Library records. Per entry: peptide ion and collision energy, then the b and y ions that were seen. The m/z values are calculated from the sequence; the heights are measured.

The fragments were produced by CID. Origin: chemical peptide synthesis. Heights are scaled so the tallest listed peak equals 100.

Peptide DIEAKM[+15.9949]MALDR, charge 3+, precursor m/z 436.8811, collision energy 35
202.119 2 y3^2+
229.118 12 b2
290.146 2 y2
358.161 2 b3
376.675 1 y6^2+
403.230 14 y3
418.188 6 b7^2+
429.198 1 b4
453.707 9 b8^2+
474.267 3 y4
476.241 13 y8^2+
510.249 2 b9^2+
540.762 100 y9^2+
605.308 2 y5
704.328 1 b6

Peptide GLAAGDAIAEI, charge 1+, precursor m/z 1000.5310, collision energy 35
313.187 2 b4
485.235 8 b6
516.303 2 y5
556.273 16 b7
669.357 58 b8
688.351 3 y7
740.394 44 b9
759.388 8 y8
830.425 9 y9
869.436 100 b10

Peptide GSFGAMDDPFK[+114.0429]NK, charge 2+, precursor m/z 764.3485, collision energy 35
261.156 11 y2
349.151 2 b4
420.188 7 b5
489.238 1 y7^2+
503.294 17 y3
551.228 6 b6
554.758 2 y8^2+
590.277 3 y9^2+
618.788 15 y10^2+
634.274 2 b11^2+
650.362 5 y4
666.255 10 b7
692.322 24 y11^2+
735.838 17 y12^2+
747.415 100 y5
781.282 21 b8
862.442 29 y6
977.469 30 y7
1025.403 13 b10
1108.509 26 y8
1179.546 5 y9
1236.568 5 y10
1267.541 14 b11
1381.584 2 b12

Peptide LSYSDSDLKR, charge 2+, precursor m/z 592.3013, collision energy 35
175.119 3 y1
201.123 4 b2
303.214 3 y2
364.187 2 b3
367.196 3 y6^2+
410.712 8 y7^2+
416.298 13 y3
451.219 3 b4
492.243 100 y8^2+
531.325 6 y4
535.759 71 y9^2+
566.246 10 b5
618.357 29 y5
733.384 25 y6
768.305 4 b7
820.416 47 y7
881.389 2 b8
983.479 25 y8
1009.484 2 b9
1070.511 6 y9

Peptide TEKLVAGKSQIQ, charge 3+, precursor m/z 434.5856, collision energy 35
147.076 11 y1
231.098 2 b2
260.160 2 y2
286.176 3 b5^2+
321.695 5 b6^2+
330.687 2 y6^2+
366.206 7 y7^2+
414.253 2 b8^2+
457.769 2 b9^2+
472.277 2 b4
521.798 16 b10^2+
536.330 5 y10^2+
571.345 9 b5
578.340 100 b11^2+
642.382 6 b6
660.367 5 y6
699.404 2 b7
731.405 3 y7

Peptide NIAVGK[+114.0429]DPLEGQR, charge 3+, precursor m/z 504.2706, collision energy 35
175.119 1 y1
228.134 27 b2
299.171 40 b3
350.193 11 y6^2+
360.199 5 y3
398.240 28 b4
406.717 1 b7^2+
407.706 7 y7^2+
455.261 4 b5
489.242 13 y4
528.775 13 y8^2+
557.286 98 y9^2+
576.306 3 b10^2+
602.326 2 y5
604.817 1 b11^2+
606.820 84 y10^2+
642.339 100 y11^2+
668.846 2 b12^2+
697.399 4 b6
698.881 6 y12^2+
699.378 10 y6
812.426 3 b7
814.405 2 y7

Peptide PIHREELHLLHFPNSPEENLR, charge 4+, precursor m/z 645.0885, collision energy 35
211.787 3 b5^3+
288.203 3 y2
317.177 2 b5^2+
348.203 1 b3
375.877 2 b9^3+
379.196 36 y6^2+
381.698 2 b6^2+
402.246 6 y3
413.572 8 b10^3+
422.712 11 y7^2+
438.240 3 b7^2+
459.258 7 b11^3+
484.913 4 y12^3+
504.304 4 b4
506.770 16 b8^2+
508.281 13 b12^3+
522.607 2 y13^3+
528.259 31 y9^2+
531.289 20 y4
540.632 5 b13^3+
563.312 26 b9^2+
568.294 6 y14^3+
578.646 31 b14^3+
601.794 70 y10^2+
605.988 20 y15^3+
607.657 29 b15^3+
619.854 11 b10^2+
633.347 53 b5
660.331 18 y5
670.323 4 y11^2+
683.022 4 b17^3+
688.383 49 b11^2+
692.017 2 y17^3+
726.865 6 y12^2+
744.050 6 y18^3+
757.384 45 y6
762.389 100 b6
764.050 7 b19^3+
783.407 16 y13^2+
789.737 25 y19^3+
801.745 4 b20^3+
810.444 5 b13^2+
827.431 7 y20^3+
844.416 21 y7
851.937 6 y14^2+
867.465 24 b14^2+
875.473 10 b7
908.479 2 y15^2+
910.981 20 b15^2+
958.459 5 y8
959.508 4 b16^2+
1012.532 2 b8
1037.521 2 y17^2+
1055.512 9 y9
1115.572 1 y18^2+
1125.616 3 b9
1202.580 1 y10
1238.700 3 b10

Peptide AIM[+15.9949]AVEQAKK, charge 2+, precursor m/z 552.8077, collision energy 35
185.128 6 b2
275.208 3 y2
332.164 14 b3
346.245 3 y3
403.201 11 b4
460.747 100 y8^2+
474.303 17 y4
502.269 9 b5
517.289 11 y9^2+
603.346 29 y5
631.312 6 b6
702.414 20 y6
773.452 46 y7
830.408 11 b8
920.487 29 y8

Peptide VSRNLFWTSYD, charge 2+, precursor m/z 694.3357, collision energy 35
297.108 28 y2
343.209 2 b3
384.140 12 y3
452.245 1 b7^2+
457.252 3 b4
485.188 34 y4
502.769 4 b8^2+
546.285 11 b9^2+
570.336 25 b5
601.285 7 y9^2+
627.817 38 b10^2+
644.801 8 y10^2+
671.267 59 y5
717.404 71 b6
818.336 17 y6
903.484 100 b7
931.420 2 y7
1004.531 52 b8
1045.463 2 y8
1091.563 40 b9
1201.564 1 y9

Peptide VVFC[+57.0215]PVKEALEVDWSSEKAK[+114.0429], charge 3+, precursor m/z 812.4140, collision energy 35
261.156 13 y1
332.193 14 y2
338.685 1 y5^2+
346.213 4 b3
382.201 1 y6^2+
415.733 5 b7^2+
460.288 20 y3
475.241 8 y7^2+
480.255 2 b8^2+
506.243 9 b4
515.773 8 b9^2+
532.754 6 y8^2+
572.315 12 b10^2+
582.288 7 y9^2+
589.330 19 y4
603.296 5 b5
636.836 33 b11^2+
646.810 5 y10^2+
676.362 70 y5
686.371 23 b12^2+
702.364 11 b6
703.352 8 y11^2+
738.870 7 y12^2+
743.884 25 b13^2+
763.394 100 y6
803.391 18 y13^2+
830.459 7 b7
836.924 27 b14^2+
867.439 2 y14^2+
880.440 12 b15^2+
916.973 4 y15^2+
923.956 3 b16^2+
949.474 45 y7
959.502 8 b8
965.499 20 y16^2+
988.477 9 b17^2+
1030.539 15 b9
1045.515 9 y17^2+
1052.525 13 b18^2+
1064.501 47 y8
1088.043 42 b19^2+
1119.049 15 y18^2+
1143.623 17 b10
1163.569 12 y9
1168.583 4 y19^2+
1272.666 21 b11
1292.612 5 y10
1371.734 13 b12
1405.696 1 y11
1486.761 21 b13
1672.840 1 b14

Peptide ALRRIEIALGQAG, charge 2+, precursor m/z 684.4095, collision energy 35
275.135 2 y3
332.156 4 y4
341.230 23 b3
370.232 45 b6^2+
426.774 10 b7^2+
445.241 12 y5
462.293 40 b8^2+
497.331 15 b4
514.298 3 y10^2+
516.278 13 y6
518.835 45 b9^2+
547.346 40 b10^2+
592.349 29 y11^2+
610.415 34 b5
611.375 100 b11^2+
629.362 36 y7
646.893 65 b12^2+
648.891 41 y12^2+
739.457 28 b6
758.404 5 y8
852.541 10 b7
871.488 7 y9
923.578 8 b8
1027.589 23 y10
1036.663 4 b9
1093.684 2 b10
1221.743 1 b11